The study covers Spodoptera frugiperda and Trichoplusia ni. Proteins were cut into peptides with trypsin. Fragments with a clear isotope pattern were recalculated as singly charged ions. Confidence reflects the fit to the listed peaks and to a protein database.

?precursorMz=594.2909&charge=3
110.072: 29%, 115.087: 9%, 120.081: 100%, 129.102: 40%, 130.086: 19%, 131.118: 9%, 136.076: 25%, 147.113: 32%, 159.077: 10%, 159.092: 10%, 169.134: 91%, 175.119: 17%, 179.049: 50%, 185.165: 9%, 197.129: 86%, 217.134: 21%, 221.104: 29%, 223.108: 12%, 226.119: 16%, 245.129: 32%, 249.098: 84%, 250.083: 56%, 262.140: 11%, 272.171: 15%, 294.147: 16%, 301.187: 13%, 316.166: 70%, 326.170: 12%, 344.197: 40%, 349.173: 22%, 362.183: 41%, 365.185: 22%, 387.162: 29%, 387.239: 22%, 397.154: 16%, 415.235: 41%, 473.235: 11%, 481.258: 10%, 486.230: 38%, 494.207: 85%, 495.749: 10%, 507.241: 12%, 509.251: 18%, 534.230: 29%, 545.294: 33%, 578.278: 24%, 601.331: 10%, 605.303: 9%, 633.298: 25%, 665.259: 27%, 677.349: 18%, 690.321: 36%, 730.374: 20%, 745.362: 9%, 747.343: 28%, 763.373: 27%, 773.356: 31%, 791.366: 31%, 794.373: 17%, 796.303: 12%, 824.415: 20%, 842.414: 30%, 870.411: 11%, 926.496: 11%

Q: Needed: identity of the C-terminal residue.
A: That is lysine (K).

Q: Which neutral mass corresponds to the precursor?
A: From (m/z − 1.00728) × 3 we get 1779.851 Da.

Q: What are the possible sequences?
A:
  RDDVFGTPVENSVAM(ox)K (confidence 0.99)

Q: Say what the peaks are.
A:
- 120.081: immonium F
- 129.102: y1-H2O
- 130.086: y1-NH3
- 147.113: y1
- 294.147: y2
- 301.187: y3-CH4SO
- 326.170: int. PVE
- 365.185: y3
- 387.162: b3
- 486.230: b4
- 495.749: y9(2+)
- 601.331: y6-CH4SO
- 605.303: a5
- 633.298: b5
- 690.321: b6
- 730.374: y7-CH4SO
- 763.373: a7
- 773.356: b7-H2O
- 791.366: b7
- 794.373: y7
- 870.411: b8-H2O
- 926.496: y9-CH4SO